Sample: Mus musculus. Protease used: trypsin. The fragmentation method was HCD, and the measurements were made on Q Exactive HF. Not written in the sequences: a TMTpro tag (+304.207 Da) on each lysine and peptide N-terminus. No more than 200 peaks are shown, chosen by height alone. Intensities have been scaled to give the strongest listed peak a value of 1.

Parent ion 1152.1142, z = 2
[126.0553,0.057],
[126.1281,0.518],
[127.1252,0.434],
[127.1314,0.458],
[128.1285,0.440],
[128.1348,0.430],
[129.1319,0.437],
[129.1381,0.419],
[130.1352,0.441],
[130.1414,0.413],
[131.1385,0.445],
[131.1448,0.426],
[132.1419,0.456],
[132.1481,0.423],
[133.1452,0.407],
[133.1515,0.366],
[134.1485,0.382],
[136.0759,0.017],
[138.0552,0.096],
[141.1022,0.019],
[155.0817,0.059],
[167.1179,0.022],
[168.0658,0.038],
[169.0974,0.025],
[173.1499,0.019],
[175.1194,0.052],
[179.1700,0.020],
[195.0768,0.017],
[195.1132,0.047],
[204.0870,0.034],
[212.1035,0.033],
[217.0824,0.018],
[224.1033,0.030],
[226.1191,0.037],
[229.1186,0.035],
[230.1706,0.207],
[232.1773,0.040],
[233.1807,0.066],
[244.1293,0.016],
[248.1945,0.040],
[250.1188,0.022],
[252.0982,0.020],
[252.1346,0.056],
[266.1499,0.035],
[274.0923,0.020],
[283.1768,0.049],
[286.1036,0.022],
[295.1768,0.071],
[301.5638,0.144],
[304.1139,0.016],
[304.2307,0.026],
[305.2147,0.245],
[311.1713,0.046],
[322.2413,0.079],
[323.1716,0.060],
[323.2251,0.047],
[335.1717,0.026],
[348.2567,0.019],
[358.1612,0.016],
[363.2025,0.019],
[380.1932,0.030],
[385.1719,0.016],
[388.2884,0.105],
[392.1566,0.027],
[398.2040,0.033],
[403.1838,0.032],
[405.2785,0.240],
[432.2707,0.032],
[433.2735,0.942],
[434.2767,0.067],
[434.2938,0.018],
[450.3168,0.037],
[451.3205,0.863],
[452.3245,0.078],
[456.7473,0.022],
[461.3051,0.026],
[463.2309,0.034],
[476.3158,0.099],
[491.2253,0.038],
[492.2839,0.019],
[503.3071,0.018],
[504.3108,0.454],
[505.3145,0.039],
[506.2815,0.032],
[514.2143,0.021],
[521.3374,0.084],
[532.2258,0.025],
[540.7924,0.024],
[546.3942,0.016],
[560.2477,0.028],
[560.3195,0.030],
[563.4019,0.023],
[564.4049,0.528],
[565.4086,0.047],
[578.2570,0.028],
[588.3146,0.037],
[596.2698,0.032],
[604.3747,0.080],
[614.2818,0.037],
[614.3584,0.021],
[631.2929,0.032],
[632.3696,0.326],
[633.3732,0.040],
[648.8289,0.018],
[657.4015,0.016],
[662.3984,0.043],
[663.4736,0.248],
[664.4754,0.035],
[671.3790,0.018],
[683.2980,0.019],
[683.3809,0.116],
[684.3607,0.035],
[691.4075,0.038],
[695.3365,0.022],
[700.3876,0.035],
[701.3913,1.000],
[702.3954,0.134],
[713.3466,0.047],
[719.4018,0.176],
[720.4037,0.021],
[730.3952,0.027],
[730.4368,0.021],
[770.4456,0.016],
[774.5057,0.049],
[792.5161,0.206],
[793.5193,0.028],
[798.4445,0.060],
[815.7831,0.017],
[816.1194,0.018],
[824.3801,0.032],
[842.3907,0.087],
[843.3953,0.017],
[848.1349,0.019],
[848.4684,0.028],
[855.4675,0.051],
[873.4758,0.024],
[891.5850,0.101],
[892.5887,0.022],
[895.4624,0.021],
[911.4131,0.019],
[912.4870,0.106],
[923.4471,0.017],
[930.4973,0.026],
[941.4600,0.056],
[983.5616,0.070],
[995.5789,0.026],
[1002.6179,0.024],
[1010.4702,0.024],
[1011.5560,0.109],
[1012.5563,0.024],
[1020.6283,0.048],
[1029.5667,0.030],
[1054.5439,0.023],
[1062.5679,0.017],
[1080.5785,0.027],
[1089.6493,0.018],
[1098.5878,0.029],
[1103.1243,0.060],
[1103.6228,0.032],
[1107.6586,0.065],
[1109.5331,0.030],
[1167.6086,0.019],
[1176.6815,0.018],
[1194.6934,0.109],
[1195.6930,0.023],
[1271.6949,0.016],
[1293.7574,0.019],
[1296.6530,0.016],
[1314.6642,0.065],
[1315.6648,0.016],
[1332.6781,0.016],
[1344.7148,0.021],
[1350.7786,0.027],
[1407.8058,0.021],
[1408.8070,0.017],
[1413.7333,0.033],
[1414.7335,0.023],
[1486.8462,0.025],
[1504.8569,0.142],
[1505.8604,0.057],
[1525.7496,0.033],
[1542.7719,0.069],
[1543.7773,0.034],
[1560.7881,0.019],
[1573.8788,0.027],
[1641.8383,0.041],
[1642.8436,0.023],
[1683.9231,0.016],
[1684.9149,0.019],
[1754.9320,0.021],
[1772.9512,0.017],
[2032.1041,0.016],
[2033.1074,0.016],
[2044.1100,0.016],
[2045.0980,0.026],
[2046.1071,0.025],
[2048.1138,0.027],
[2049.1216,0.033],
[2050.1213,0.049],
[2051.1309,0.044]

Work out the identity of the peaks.
451.3205: y1+ | 564.4049: y2+ | 663.4736: y3+ | 792.5161: y4+ | 891.5850: y5+ | 1020.6283: y6+ | 1107.6586: y7+ | 1194.6934: y8+ | 1293.7574: y9+ | 1350.7786: y10+ | 1407.8058: y11+ | 1504.8569: y12+ | 433.2735: b1+ | 504.3108: b2+ | 632.3696: b3+ | 1010.4702: b7+ | 1109.5331: b8+ | 434.2938: y1-NH3+ | 546.3942: y2-H2O+ | 774.5057: y4-H2O+ | 1002.6179: y6-H2O+ | 1089.6493: y7-H2O+ | 1176.6815: y8-H2O+ | 1486.8462: y12-H2O+ | 1573.8788: y13-H3PO4+ | 614.3584: b3-H2O+ | 701.3913: b4-H3PO4+ | 798.4445: b5-H3PO4+ | 855.4675: b6-H3PO4+ | 912.4870: b7-H3PO4+ | 1011.5560: b8-H3PO4+ | 1098.5878: b9-H3PO4+ | 1314.6642: b11-H3PO4+ | 1413.7333: b12-H3PO4+ | 1542.7719: b13-H3PO4+ | 1641.8383: b14-H3PO4+ | 1754.9320: b15-H3PO4+ | 405.2785: a1+ | 476.3158: a2+ | 604.3747: a3+ | 1103.1243: precursor-H3PO4++ | 155.0817: internal-PG | 212.1035: internal-PGG | 217.0824: internal-SE | 226.1191: internal-GVS-H2O | 229.1186: internal-EV | 244.1293: internal-GVS | 286.1036: internal-SSE-H2O | 304.1139: internal-SSE | 311.1713: internal-PGGV | 358.1612: internal-EVE | 398.2040: internal-PGGVS | 403.1838: internal-VSSE | 305.2147: cleaved tag | 126.1281: tag reporter | 127.1252: tag reporter | 127.1314: tag reporter | 128.1285: tag reporter | 128.1348: tag reporter | 129.1319: tag reporter | 129.1381: tag reporter | 130.1352: tag reporter | 130.1414: tag reporter | 131.1385: tag reporter | 131.1448: tag reporter | 132.1419: tag reporter | 132.1481: tag reporter | 133.1452: tag reporter | 133.1515: tag reporter | 134.1485: tag reporter | 434.2767: b1+ isotope | 452.3245: y1+ isotope | 505.3145: b2+ isotope | 565.4086: y2+ isotope | 633.3732: b3+ isotope | 664.4754: y3+ isotope | 702.3954: b4-H3PO4+ isotope | 793.5193: y4+ isotope | 892.5887: y5+ isotope | 1012.5563: b8-H3PO4+ isotope | 1103.6228: precursor-H3PO4++ isotope | 1195.6930: y8+ isotope | 1315.6648: b11-H3PO4+ isotope | 1408.8070: y11+ isotope | 1414.7335: b12-H3PO4+ isotope | 1505.8604: y12+ isotope | 1543.7773: b13-H3PO4+ isotope | 1642.8436: b14-H3PO4+ isotope

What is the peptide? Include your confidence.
{"QAQS(ph)PGGVSSEVEVLK": "99%"}

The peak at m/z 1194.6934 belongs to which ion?
At m/z 1194.6934 the ion is y8+, which denotes the last 8 residues (SSEVEVLK), charge 1+.

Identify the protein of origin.
Liprin-alpha-3 (Ppfia3, P60469), residues 139 to 154.

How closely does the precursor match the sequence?
The mass error is +3.1 ppm, as the calculated m/z is 1152.1106.

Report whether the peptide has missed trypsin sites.
Missed sites: 0.